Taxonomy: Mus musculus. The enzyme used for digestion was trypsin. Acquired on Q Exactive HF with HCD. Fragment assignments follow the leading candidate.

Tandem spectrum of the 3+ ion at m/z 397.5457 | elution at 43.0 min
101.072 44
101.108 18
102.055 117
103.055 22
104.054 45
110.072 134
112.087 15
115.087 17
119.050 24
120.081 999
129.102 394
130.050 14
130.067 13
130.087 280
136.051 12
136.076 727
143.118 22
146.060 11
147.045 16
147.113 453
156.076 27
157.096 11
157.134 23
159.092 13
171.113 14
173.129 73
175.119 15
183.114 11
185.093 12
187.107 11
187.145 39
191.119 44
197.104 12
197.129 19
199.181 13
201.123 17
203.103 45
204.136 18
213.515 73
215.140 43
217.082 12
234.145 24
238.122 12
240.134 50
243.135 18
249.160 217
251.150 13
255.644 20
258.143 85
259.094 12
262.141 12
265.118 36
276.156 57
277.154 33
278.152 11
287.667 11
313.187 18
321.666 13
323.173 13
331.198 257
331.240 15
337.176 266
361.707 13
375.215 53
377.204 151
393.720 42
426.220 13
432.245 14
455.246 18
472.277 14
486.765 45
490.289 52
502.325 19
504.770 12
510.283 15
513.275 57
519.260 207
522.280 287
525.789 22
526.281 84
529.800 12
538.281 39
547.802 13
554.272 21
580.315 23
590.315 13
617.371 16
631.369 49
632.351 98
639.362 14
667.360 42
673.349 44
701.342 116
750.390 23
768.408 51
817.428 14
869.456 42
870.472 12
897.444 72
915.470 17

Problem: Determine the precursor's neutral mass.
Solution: By the relation M = (m/z − 1.00728) × 3, M is 1189.615 Da.

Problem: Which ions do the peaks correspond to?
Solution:
147.113: y1 +K
276.156: y2 +E
377.204: y3 +T
490.289: y4 +L
486.765: y7²⁺ +RYY
522.280: y8²⁺ +A
375.215: b3 +FAR
538.281: b4 +Y
701.342: b5 +Y
915.470: b7 +LT
129.102: y1-H2O
130.087: y1-NH3
258.143: y2-H2O
130.067: y2-NH3²⁺
472.277: y4-H2O
513.275: y8-H2O²⁺
191.119: a2
510.283: a4
673.349: a5
187.145: internal LT-CO
197.129: internal LT-H2O
215.140: internal LT
249.160: internal YL-CO
277.154: internal YL
554.272: internal ARYY
101.108: immonium K
102.055: immonium E
112.087: immonium R-NH3
120.081: immonium F
136.076: immonium Y

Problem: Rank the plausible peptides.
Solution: FARYYLTEK
Assignment confidence: very high, 99%